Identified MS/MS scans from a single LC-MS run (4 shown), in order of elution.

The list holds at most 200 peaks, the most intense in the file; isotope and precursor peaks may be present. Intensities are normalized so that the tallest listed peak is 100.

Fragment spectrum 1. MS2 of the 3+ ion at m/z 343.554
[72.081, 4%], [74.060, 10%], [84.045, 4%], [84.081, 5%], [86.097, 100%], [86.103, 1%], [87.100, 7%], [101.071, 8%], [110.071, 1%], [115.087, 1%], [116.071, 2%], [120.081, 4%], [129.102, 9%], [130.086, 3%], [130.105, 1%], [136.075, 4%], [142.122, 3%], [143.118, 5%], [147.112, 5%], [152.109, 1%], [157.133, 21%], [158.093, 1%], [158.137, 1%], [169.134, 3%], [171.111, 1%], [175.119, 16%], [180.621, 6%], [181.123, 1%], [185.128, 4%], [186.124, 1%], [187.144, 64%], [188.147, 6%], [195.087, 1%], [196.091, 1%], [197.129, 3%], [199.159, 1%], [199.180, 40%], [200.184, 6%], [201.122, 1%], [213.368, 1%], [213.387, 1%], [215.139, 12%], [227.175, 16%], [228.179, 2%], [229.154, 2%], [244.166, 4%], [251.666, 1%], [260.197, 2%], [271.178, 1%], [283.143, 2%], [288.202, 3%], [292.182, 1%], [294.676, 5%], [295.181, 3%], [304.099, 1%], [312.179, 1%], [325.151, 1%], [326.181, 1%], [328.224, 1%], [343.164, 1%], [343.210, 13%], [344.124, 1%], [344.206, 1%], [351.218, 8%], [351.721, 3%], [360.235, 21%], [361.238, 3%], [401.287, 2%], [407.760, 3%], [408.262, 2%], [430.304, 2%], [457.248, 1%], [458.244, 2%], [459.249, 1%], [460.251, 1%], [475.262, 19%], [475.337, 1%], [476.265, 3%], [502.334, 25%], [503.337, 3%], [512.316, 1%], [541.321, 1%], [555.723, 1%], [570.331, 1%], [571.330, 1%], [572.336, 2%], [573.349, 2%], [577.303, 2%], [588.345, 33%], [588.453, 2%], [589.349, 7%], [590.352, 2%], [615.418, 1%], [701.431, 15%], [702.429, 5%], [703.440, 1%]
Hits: {"TLILIN[+0.9840]GKR": 0.99}
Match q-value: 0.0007
Assignments: a1 74.06, K-NH3 immonium 84.08, L/I immonium 86.10, L/I immonium iso1 87.10, y2^2 152.11, y1-NH3 158.09, y1 175.12, y3^2 180.62, y3^2 iso1 181.12, internal-GK 186.12, a2 187.14, a2 iso1 188.15, b2-H2O 197.13, internal-LI-CO 199.18, internal-LI-CO iso1 200.18, b2 215.14, internal-LI 227.18, internal-LI iso1 228.18, y5^2 294.68, y5^2 iso1 295.18, b3 328.22, y6^2 351.22, y6^2 iso1 351.72, y3 360.24, y3 iso1 361.24, y7^2 407.76, y7^2 iso1 408.26, y4-H2O 457.25, y4 475.26, y4 iso1 476.27, y5 588.35, y5 iso1 589.35, y5 iso2 590.35, y6 701.43, y6 iso1 702.43

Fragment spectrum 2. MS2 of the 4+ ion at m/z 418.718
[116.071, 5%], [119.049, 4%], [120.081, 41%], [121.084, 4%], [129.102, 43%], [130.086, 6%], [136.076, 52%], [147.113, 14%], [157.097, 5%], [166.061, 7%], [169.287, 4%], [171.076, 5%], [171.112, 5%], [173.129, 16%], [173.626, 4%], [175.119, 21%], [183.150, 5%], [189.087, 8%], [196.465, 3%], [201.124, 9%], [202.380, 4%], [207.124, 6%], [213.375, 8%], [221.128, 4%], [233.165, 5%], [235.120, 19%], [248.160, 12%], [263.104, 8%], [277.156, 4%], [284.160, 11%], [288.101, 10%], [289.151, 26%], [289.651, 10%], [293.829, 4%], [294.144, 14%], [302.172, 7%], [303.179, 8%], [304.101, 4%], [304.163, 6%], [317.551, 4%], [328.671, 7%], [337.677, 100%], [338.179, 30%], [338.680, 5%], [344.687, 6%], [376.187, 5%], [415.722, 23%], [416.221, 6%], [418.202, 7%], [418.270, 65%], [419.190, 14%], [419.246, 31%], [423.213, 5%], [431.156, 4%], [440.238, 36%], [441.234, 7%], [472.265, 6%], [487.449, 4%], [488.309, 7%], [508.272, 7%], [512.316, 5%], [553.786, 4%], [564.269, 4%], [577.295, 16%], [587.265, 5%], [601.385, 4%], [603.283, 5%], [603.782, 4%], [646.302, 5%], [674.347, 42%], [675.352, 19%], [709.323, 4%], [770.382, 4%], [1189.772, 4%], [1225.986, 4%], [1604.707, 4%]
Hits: {"TSIFDYIGVPHHQR isolated at M+2": 0.99}
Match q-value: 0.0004
Assignments: F immonium 120.08, F immonium iso1 121.08, internal-GV-CO 129.10, Y immonium 136.08, internal-GV 157.10, b2-H2O 171.08, internal-IG 171.11, internal-SI-CO 173.13, y1 175.12, b2 189.09, internal-SI 201.12, internal-PH-CO 207.12, internal-PH 235.12, internal-FD 263.10, internal-YI 277.16, b3-H2O 284.16, y4^2 289.15, y4^2 iso1 289.65, b3 302.17, y2 303.18, y5^2 337.68, y5^2 iso1 338.18, y5^2 iso2 338.68, internal-IFD 376.19, y7^2 415.72, y7^2 iso1 416.22, y3-NH3 423.21, y3 440.24, y8^2 472.27, b5 564.27, y4 577.30, y5 674.35, y5 iso1 675.35, b6-H2O 709.32

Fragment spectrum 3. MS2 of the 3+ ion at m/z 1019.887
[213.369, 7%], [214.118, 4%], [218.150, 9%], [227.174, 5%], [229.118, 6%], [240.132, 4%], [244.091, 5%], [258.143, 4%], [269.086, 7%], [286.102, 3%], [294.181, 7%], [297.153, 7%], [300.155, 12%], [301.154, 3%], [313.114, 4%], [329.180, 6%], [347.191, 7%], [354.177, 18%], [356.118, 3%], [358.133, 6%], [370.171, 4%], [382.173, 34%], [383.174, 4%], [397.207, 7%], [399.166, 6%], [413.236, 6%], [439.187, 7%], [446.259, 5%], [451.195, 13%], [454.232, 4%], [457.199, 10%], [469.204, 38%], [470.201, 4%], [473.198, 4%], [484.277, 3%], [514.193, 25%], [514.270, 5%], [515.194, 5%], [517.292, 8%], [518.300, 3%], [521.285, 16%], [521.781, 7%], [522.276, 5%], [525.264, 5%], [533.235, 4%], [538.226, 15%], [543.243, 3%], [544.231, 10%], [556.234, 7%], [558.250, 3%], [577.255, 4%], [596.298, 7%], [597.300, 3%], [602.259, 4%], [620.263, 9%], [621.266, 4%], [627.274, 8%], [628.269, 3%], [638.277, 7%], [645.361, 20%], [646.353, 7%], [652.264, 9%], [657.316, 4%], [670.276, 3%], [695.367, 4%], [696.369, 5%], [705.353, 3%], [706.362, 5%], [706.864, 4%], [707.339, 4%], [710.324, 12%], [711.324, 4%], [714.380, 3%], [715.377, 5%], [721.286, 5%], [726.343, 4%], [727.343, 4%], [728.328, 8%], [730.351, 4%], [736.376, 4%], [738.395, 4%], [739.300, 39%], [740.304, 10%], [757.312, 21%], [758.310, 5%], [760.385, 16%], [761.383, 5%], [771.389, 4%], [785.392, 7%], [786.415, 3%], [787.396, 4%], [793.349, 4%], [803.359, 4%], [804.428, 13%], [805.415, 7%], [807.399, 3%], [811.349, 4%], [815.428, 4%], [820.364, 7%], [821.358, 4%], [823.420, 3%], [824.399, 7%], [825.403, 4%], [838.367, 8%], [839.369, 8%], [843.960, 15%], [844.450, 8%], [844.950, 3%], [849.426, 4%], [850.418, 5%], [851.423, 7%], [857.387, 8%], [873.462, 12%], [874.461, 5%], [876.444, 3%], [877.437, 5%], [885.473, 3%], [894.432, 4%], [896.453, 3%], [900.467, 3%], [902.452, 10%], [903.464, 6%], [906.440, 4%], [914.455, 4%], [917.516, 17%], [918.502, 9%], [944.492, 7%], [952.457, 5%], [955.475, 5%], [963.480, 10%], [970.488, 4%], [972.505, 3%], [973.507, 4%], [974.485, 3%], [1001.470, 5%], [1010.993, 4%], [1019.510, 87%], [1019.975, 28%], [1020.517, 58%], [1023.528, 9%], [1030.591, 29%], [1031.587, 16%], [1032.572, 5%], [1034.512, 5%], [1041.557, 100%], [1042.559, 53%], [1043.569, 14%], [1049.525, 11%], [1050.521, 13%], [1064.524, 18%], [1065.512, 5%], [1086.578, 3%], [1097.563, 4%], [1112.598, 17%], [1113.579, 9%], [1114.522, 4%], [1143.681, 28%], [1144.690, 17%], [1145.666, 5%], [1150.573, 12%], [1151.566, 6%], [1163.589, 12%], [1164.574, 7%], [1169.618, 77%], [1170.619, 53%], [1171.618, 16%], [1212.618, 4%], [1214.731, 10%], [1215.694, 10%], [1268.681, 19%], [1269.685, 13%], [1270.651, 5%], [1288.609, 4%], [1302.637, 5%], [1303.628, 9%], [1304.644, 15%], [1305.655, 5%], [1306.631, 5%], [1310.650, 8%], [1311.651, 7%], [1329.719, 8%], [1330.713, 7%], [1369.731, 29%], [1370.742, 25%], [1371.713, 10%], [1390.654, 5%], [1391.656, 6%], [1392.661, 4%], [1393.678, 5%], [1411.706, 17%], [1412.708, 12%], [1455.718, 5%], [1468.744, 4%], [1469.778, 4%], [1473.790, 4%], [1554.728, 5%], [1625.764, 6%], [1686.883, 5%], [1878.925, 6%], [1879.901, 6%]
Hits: {"KVTFDNVLLLADGSNVTVGAPAIDGAAVEAK isolated at M+2": 0.98}
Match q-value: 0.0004
Assignments: y2 218.15, internal-APA 240.13, internal-ADG 244.09, internal-TVG 258.14, internal-GAPA 297.15, internal-LAD 300.16, y3-H2O 329.18, y3 347.19, internal-PAID 397.21, internal-LLAD 413.24, y4 446.26, internal-PAIDG 454.23, y5 517.29, y5 iso1 518.30, y11^2 521.29, internal-PAIDGA 525.26, y7 645.36, b6 705.35, b6 iso1 706.36, y8 760.39, y8 iso1 761.38, b7-H2O 786.42, b7-NH3 787.40, b7 804.43, b16^2 843.96, y9 873.46, y9 iso1 874.46, b17-H2O^2 885.47, b8-NH3 900.47, b8 917.52, y10 944.49, y11-H2O 1023.53, b9 1030.59, b9 iso1 1031.59, y11 1041.56, y11 iso1 1042.56, y11 iso2 1043.57, y12 1112.60, b10 1143.68, b10 iso1 1144.69, y13 1169.62, y13 iso1 1170.62, y13 iso2 1171.62, b11 1214.73, y14 1268.68, y14 iso1 1269.69, b12 1329.72, b12 iso1 1330.71, y15 1369.73, y15 iso1 1370.74, b14 1473.79, b16 1686.88

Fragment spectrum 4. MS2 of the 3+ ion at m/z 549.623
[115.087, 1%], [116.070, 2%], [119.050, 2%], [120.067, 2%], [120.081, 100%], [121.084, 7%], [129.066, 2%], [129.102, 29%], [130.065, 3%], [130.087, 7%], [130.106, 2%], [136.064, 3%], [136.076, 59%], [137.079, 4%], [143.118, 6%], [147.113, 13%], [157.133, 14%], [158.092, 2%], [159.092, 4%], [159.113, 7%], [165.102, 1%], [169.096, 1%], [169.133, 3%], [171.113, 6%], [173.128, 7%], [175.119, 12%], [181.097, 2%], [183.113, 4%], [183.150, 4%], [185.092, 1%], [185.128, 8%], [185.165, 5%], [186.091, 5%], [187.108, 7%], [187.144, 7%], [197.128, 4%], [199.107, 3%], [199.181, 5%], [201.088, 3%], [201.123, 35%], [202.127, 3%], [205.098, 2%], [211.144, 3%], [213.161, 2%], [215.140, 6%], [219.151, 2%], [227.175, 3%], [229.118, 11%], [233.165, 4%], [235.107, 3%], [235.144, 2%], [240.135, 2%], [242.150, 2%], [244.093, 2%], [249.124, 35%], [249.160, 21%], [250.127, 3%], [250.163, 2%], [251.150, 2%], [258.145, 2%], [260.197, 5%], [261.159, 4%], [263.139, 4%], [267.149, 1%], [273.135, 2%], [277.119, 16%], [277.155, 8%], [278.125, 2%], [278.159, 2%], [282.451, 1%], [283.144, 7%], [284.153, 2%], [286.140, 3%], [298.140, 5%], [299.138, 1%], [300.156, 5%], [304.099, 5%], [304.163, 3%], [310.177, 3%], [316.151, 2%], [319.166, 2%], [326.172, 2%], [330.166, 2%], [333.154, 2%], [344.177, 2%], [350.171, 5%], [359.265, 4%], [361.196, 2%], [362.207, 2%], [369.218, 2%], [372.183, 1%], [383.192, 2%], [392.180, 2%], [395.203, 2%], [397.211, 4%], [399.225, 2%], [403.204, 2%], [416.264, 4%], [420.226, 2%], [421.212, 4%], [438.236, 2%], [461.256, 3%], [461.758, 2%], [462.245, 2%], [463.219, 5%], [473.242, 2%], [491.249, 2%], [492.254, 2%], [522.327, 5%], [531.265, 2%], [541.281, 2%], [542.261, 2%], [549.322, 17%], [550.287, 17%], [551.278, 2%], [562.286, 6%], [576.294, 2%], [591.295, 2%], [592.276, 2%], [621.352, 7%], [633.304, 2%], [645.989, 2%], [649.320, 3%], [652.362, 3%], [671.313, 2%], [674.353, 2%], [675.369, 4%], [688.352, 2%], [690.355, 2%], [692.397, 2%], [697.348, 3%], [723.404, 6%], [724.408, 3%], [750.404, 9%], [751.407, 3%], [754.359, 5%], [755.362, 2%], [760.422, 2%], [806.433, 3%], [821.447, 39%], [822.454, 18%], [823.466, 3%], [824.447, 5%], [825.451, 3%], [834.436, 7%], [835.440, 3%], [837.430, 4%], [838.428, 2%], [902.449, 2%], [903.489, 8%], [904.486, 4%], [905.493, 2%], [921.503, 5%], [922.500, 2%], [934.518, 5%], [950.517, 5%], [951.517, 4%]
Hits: {"DLSVYFPTATLQYK isolated at M+1": 0.95}
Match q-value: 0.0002 | Protein match: Small ribosomal subunit protein uS9 (rpsI, A0A1H4MR61) | Location: 32-45
Assignments: F immonium 120.08, F immonium iso1 121.08, y1-H2O 129.10, y1-NH3 130.09, y1-H2O iso1 130.11, Y immonium 136.08, Y immonium iso1 137.08, y1 147.11, a2 201.12, a2 iso1 202.13, b2 229.12, b3-H2O 298.14, y2 310.18, b3 316.15, internal-SVY 350.17, y6^2 362.21, b4-H2O 397.21, y3-H2O 420.23, y3-NH3 421.21, y3 438.24, y8^2 461.26, y8^2 iso1 461.76, y5 652.36, y6 723.40, y6 iso1 724.41, y7-H2O 806.43, y7 824.45, y7 iso1 825.45, y8-H2O 903.49, y8-H2O iso1 904.49, y8-H2O iso2 905.49, y8 921.50, y8 iso1 922.50

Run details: The origin of the sample is Maribacter sp. MAR_2009_72. Cells pelleted, bead-beating lysis, short SDS-PAGE run, in-gel trypsin digestion, C18 desalting; EASY-nLC 1200 with self-packed C18 column, 85 min gradient, Q Exactive HF data-dependent top 15 acquisition, label-free quantification. Protein digestion was performed with trypsin. MS2 spectra: HCD, acquired on Q Exactive HF.